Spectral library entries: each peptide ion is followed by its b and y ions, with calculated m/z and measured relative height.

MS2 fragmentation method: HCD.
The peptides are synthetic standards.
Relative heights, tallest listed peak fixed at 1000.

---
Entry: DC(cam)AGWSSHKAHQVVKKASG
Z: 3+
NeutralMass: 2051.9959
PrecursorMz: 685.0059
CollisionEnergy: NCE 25
ions:
  - {mz: 163.071, intensity: 200, assignment: "y2"}
  - {mz: 276.065, intensity: 360, assignment: "b2"}
  - {mz: 347.102, intensity: 160, assignment: "b3"}
  - {mz: 362.203, intensity: 120, assignment: "y4"}
  - {mz: 404.123, intensity: 200, assignment: "b4"}
  - {mz: 408.751, intensity: 80, assignment: "y8++"}
  - {mz: 477.280, intensity: 120, assignment: "y9++"}
  - {mz: 512.799, intensity: 120, assignment: "y10++"}
  - {mz: 576.846, intensity: 120, assignment: "y11++"}
  - {mz: 590.203, intensity: 120, assignment: "b5"}
  - {mz: 619.262, intensity: 240, assignment: "b11++"}
  - {mz: 645.375, intensity: 120, assignment: "y12++"}
  - {mz: 683.291, intensity: 320, assignment: "b12++"}
  - {mz: 688.435, intensity: 160, assignment: "y7"}
  - {mz: 688.891, intensity: 280, assignment: "y13++"}
  - {mz: 732.408, intensity: 880, assignment: "y14++"}
  - {mz: 825.447, intensity: 320, assignment: "y15++"}
  - {mz: 853.958, intensity: 1000, assignment: "y16++"}
  - {mz: 889.476, intensity: 720, assignment: "y17++"}
  - {mz: 910.455, intensity: 160, assignment: "b16++"}

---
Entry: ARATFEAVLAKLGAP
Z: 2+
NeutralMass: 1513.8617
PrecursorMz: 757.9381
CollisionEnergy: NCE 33
ions:
  - {mz: 116.071, intensity: 210, assignment: "y1"}
  - {mz: 187.108, intensity: 80, assignment: "y2"}
  - {mz: 374.193, intensity: 100, assignment: "b7++"}
  - {mz: 423.727, intensity: 140, assignment: "b8++"}
  - {mz: 480.269, intensity: 150, assignment: "b9++"}
  - {mz: 485.308, intensity: 70, assignment: "y5"}
  - {mz: 636.377, intensity: 580, assignment: "b12++"}
  - {mz: 664.888, intensity: 470, assignment: "b13++"}
  - {mz: 676.341, intensity: 110, assignment: "b6"}
  - {mz: 700.406, intensity: 340, assignment: "b14++"}
  - {mz: 747.378, intensity: 230, assignment: "b7"}
  - {mz: 846.447, intensity: 700, assignment: "b8"}
  - {mz: 959.531, intensity: 720, assignment: "b9"}
  - {mz: 1030.568, intensity: 1000, assignment: "b10"}
  - {mz: 1158.663, intensity: 210, assignment: "b11"}

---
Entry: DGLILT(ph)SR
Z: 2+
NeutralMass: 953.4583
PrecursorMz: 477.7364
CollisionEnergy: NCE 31
ions:
  - {mz: 173.056, intensity: 220, assignment: "b2"}
  - {mz: 175.119, intensity: 170, assignment: "y1"}
  - {mz: 262.151, intensity: 400, assignment: "y2"}
  - {mz: 286.140, intensity: 1000, assignment: "b3"}
  - {mz: 335.170, intensity: 80, assignment: "y5++"}
  - {mz: 399.224, intensity: 100, assignment: "b4"}
  - {mz: 443.165, intensity: 110, assignment: "y3"}
  - {mz: 556.249, intensity: 360, assignment: "y4"}
  - {mz: 669.333, intensity: 520, assignment: "y5"}
  - {mz: 782.417, intensity: 30, assignment: "y6"}

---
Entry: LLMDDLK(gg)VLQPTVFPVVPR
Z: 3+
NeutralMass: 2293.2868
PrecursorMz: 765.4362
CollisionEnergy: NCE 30
ions:
  - {mz: 175.119, intensity: 10, assignment: "y1"}
  - {mz: 227.175, intensity: 290, assignment: "b2"}
  - {mz: 272.172, intensity: 100, assignment: "y2"}
  - {mz: 284.184, intensity: 100, assignment: "y5++"}
  - {mz: 357.719, intensity: 70, assignment: "y6++"}
  - {mz: 358.216, intensity: 20, assignment: "b3"}
  - {mz: 371.240, intensity: 30, assignment: "y3"}
  - {mz: 470.309, intensity: 30, assignment: "y4"}
  - {mz: 473.243, intensity: 20, assignment: "b4"}
  - {mz: 506.303, intensity: 280, assignment: "y9++"}
  - {mz: 567.361, intensity: 580, assignment: "y5"}
  - {mz: 588.270, intensity: 50, assignment: "b5"}
  - {mz: 642.355, intensity: 20, assignment: "b10++"}
  - {mz: 701.354, intensity: 40, assignment: "b6"}
  - {mz: 714.430, intensity: 440, assignment: "y6"}
  - {mz: 741.405, intensity: 20, assignment: "b12++"}
  - {mz: 797.477, intensity: 40, assignment: "y13++"}
  - {mz: 813.498, intensity: 180, assignment: "y7"}
  - {mz: 911.533, intensity: 20, assignment: "y15++"}
  - {mz: 914.546, intensity: 100, assignment: "y8"}
  - {mz: 943.492, intensity: 100, assignment: "b7"}
  - {mz: 1011.599, intensity: 1000, assignment: "y9"}
  - {mz: 1034.567, intensity: 60, assignment: "y17++"}
  - {mz: 1042.560, intensity: 170, assignment: "b8"}
  - {mz: 1139.657, intensity: 90, assignment: "y10"}
  - {mz: 1155.644, intensity: 110, assignment: "b9"}
  - {mz: 1252.741, intensity: 80, assignment: "y11"}
  - {mz: 1283.703, intensity: 110, assignment: "b10"}
  - {mz: 1351.810, intensity: 40, assignment: "y12"}

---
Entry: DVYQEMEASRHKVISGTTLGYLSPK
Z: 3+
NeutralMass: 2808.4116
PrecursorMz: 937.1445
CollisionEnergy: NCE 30
ions:
  - {mz: 147.113, intensity: 174, assignment: "y1"}
  - {mz: 215.103, intensity: 348, assignment: "b2"}
  - {mz: 244.166, intensity: 1000, assignment: "y2"}
  - {mz: 331.198, intensity: 478, assignment: "y3"}
  - {mz: 378.166, intensity: 174, assignment: "b3"}
  - {mz: 444.282, intensity: 87, assignment: "y4"}
  - {mz: 506.225, intensity: 130, assignment: "b4"}
  - {mz: 635.267, intensity: 174, assignment: "b5"}
  - {mz: 664.366, intensity: 217, assignment: "y6"}
  - {mz: 732.427, intensity: 87, assignment: "y14++"}
  - {mz: 737.841, intensity: 957, assignment: "b12++"}
  - {mz: 777.451, intensity: 87, assignment: "y7"}
  - {mz: 787.375, intensity: 783, assignment: "b13++"}
  - {mz: 800.956, intensity: 87, assignment: "y15++"}
  - {mz: 843.917, intensity: 348, assignment: "b14++"}
  - {mz: 879.007, intensity: 43, assignment: "y16++"}
  - {mz: 887.433, intensity: 174, assignment: "b15++"}
  - {mz: 922.523, intensity: 130, assignment: "y17++"}
  - {mz: 958.042, intensity: 174, assignment: "y18++"}
  - {mz: 966.468, intensity: 87, assignment: "b17++"}
  - {mz: 979.546, intensity: 43, assignment: "y9"}
  - {mz: 1016.991, intensity: 43, assignment: "b18++"}
  - {mz: 1022.563, intensity: 217, assignment: "y19++"}
  - {mz: 1036.567, intensity: 217, assignment: "y10"}
  - {mz: 1073.533, intensity: 87, assignment: "b19++"}
  - {mz: 1088.083, intensity: 348, assignment: "y20++"}
  - {mz: 1102.044, intensity: 130, assignment: "b20++"}
  - {mz: 1123.599, intensity: 435, assignment: "y11"}
  - {mz: 1152.604, intensity: 391, assignment: "y21++"}
  - {mz: 1183.576, intensity: 174, assignment: "b21++"}
  - {mz: 1209.521, intensity: 43, assignment: "b10"}
  - {mz: 1216.634, intensity: 217, assignment: "y22++"}
  - {mz: 1236.683, intensity: 304, assignment: "y12"}
  - {mz: 1240.118, intensity: 87, assignment: "b22++"}
  - {mz: 1283.634, intensity: 130, assignment: "b23++"}
  - {mz: 1298.165, intensity: 87, assignment: "y23++"}
  - {mz: 1335.752, intensity: 130, assignment: "y13"}
  - {mz: 1346.579, intensity: 43, assignment: "b11"}

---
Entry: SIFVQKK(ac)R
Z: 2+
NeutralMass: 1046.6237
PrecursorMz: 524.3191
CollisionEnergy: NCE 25
ions:
  - {mz: 175.119, intensity: 80, assignment: "y1"}
  - {mz: 201.123, intensity: 170, assignment: "b2"}
  - {mz: 345.224, intensity: 90, assignment: "y2"}
  - {mz: 348.192, intensity: 240, assignment: "b3"}
  - {mz: 350.727, intensity: 80, assignment: "y5++"}
  - {mz: 424.261, intensity: 1000, assignment: "y6++"}
  - {mz: 447.260, intensity: 70, assignment: "b4"}
  - {mz: 473.319, intensity: 140, assignment: "y3"}
  - {mz: 480.803, intensity: 50, assignment: "y7++"}
  - {mz: 575.319, intensity: 10, assignment: "b5"}
  - {mz: 601.378, intensity: 300, assignment: "y4"}
  - {mz: 700.446, intensity: 210, assignment: "y5"}
  - {mz: 847.515, intensity: 330, assignment: "y6"}
  - {mz: 873.519, intensity: 20, assignment: "b7"}

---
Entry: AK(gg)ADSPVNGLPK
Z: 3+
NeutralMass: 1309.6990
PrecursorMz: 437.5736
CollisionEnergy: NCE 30
ions:
  - {mz: 147.113, intensity: 90, assignment: "y1"}
  - {mz: 244.166, intensity: 860, assignment: "y2"}
  - {mz: 264.661, intensity: 10, assignment: "y5++"}
  - {mz: 294.143, intensity: 30, assignment: "b5++"}
  - {mz: 314.182, intensity: 70, assignment: "b2"}
  - {mz: 342.669, intensity: 70, assignment: "b6++"}
  - {mz: 357.250, intensity: 20, assignment: "y3"}
  - {mz: 362.721, intensity: 200, assignment: "y7++"}
  - {mz: 385.219, intensity: 70, assignment: "b3"}
  - {mz: 406.237, intensity: 10, assignment: "y8++"}
  - {mz: 414.271, intensity: 130, assignment: "y4"}
  - {mz: 477.736, intensity: 10, assignment: "b9++"}
  - {mz: 500.246, intensity: 130, assignment: "b4"}
  - {mz: 528.314, intensity: 590, assignment: "y5"}
  - {mz: 587.278, intensity: 1000, assignment: "b5"}
  - {mz: 627.382, intensity: 200, assignment: "y6"}
  - {mz: 684.331, intensity: 50, assignment: "b6"}
  - {mz: 724.435, intensity: 120, assignment: "y7"}
  - {mz: 783.400, intensity: 40, assignment: "b7"}
  - {mz: 811.467, intensity: 20, assignment: "y8"}

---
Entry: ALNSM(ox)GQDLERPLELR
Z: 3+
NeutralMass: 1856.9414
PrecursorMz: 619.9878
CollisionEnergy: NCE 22
ions:
  - {mz: 185.128, intensity: 250, assignment: "b2"}
  - {mz: 288.203, intensity: 25, assignment: "y2"}
  - {mz: 299.171, intensity: 75, assignment: "b3"}
  - {mz: 386.203, intensity: 25, assignment: "b4"}
  - {mz: 513.309, intensity: 25, assignment: "y8++"}
  - {mz: 533.239, intensity: 25, assignment: "b5"}
  - {mz: 570.822, intensity: 50, assignment: "y9++"}
  - {mz: 663.362, intensity: 325, assignment: "y11++"}
  - {mz: 721.359, intensity: 50, assignment: "b13++"}
  - {mz: 736.880, intensity: 200, assignment: "y12++"}
  - {mz: 780.396, intensity: 500, assignment: "y13++"}
  - {mz: 785.880, intensity: 50, assignment: "b14++"}
  - {mz: 837.417, intensity: 1000, assignment: "y14++"}